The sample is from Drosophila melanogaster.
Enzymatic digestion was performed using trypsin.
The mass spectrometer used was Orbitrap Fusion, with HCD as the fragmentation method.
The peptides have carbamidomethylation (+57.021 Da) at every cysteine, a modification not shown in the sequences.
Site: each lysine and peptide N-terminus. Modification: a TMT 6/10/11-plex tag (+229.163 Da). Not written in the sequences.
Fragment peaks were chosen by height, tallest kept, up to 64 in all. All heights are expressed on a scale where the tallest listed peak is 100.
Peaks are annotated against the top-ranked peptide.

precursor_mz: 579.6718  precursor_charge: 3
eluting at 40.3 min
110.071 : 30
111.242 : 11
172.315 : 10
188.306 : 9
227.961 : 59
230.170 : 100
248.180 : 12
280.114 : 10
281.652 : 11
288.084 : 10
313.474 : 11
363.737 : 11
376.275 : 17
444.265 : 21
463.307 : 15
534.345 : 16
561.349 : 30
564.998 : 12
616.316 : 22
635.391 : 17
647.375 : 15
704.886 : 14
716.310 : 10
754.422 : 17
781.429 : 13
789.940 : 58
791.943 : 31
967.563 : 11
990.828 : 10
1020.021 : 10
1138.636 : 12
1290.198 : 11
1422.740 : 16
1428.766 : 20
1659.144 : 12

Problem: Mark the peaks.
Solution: y(1) (376.275), y(3) (534.345), y(4) (635.391), y(6)++ (561.349), y(8)++ (647.375), y(9)++ (704.886), b(2) (444.265), b(4) (616.316), int DGD (288.084), tag ion (230.170)

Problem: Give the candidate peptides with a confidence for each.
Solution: VDGDKETSAK (confidence 0.98)